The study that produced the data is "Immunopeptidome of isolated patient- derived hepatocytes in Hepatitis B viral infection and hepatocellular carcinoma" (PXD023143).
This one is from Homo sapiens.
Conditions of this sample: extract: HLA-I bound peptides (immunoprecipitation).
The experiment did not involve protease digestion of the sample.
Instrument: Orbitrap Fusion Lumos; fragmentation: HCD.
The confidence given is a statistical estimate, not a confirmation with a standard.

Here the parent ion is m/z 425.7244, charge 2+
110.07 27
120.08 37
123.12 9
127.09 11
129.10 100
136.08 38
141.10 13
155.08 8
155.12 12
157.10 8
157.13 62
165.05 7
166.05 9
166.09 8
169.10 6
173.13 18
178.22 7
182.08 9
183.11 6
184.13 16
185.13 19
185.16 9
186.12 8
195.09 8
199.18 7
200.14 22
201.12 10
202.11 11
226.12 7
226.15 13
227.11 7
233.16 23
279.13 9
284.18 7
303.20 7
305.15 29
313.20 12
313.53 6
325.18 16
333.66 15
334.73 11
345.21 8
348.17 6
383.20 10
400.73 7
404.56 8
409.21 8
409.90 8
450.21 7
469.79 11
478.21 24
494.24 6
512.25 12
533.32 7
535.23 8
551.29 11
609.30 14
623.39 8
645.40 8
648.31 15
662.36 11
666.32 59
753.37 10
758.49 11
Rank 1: ALGPEGHGI
Confidence: 0.99
Modified residues: none; Formula: C37H59N11O12; Calculated monoisotopic mass: 849.4345 Da; Precursor error: -0.3 ppm; Cleavages seen: 4 of 8; Species: Homo sapiens; Order taken from the database: A1-L2, G6-I9
Labelled peaks: immonium H = 110.07 | a2+ = 157.13 | b2+ = 185.13 | y6++ = 305.15 | y7++ = 333.66 | y4+ = 383.20 | internal-PEGHG = 478.21 | y5-H2O+ = 494.24 | y5+ = 512.25 | y6+ = 609.30 | y7-H2O+ = 648.31 | y7+ = 666.32